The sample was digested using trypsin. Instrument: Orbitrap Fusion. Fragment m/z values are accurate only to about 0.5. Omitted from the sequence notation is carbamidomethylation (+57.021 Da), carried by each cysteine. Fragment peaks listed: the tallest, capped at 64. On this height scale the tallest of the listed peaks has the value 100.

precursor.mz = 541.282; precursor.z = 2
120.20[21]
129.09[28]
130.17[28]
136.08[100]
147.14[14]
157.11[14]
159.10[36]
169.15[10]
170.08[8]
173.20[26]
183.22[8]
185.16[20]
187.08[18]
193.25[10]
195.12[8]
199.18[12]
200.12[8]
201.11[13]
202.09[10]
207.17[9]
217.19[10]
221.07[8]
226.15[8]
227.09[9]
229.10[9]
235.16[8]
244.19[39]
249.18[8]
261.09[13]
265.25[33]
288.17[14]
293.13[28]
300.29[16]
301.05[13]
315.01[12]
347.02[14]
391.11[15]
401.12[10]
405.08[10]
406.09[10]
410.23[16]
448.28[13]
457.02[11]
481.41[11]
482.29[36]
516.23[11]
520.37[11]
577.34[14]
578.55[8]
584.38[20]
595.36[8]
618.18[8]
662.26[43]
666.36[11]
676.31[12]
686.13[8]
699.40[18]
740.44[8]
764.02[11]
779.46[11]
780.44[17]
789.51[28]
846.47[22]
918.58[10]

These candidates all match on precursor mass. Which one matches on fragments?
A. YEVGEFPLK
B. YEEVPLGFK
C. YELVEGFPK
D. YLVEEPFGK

Answer C: YELVEGFPK.

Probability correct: 99%
Interpreted peaks:
imm F 120.20
y(1)-H2O 129.09
y(1) 147.14
y(2)-H2O 226.15
y(2) 244.19
a(2) 265.25
b(2) 293.13
y(3) 391.11
y(4) 448.28
y(5) 577.34
y(6) 676.31
y(7) 789.51
y(8) 918.58